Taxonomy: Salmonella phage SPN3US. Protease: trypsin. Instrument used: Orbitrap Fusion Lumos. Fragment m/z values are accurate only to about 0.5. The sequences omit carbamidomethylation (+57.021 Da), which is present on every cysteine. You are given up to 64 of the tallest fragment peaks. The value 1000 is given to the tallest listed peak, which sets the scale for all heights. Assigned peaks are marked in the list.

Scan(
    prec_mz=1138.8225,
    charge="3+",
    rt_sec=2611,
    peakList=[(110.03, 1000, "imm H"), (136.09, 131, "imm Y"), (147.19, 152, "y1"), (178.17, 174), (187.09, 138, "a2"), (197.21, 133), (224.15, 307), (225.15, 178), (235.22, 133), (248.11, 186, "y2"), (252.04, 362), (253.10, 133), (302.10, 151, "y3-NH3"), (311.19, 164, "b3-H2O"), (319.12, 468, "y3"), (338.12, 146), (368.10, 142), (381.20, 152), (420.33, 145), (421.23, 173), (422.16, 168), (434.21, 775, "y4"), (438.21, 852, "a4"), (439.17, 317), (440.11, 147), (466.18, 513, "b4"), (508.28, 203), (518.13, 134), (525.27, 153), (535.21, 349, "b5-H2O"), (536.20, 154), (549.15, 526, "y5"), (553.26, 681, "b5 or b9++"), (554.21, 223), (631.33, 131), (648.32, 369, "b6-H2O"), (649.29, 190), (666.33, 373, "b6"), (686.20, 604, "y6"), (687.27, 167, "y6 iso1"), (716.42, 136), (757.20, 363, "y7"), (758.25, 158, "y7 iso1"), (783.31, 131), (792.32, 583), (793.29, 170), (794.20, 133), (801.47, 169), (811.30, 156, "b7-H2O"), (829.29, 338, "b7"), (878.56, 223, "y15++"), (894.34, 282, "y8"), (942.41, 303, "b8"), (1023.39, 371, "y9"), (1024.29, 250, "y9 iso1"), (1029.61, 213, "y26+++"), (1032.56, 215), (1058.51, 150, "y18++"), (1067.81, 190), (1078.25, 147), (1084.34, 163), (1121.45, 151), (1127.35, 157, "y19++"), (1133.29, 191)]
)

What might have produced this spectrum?
LTNHSLYLYGHCAEGDCREDEHAHDDATK
Probability: 0.99

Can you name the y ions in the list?
y1, y2, y3, y4, y5, y6, y7, y8, y9, y15, y18, y19 and y26.

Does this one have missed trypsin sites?
The count is 1, after R18.

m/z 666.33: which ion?
The peak at m/z 666.33 is b6: the first 6 residues (LTNHSL), charge 1+.

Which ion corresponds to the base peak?
That's imm H at m/z 110.03, in other words the immonium ion of histidine.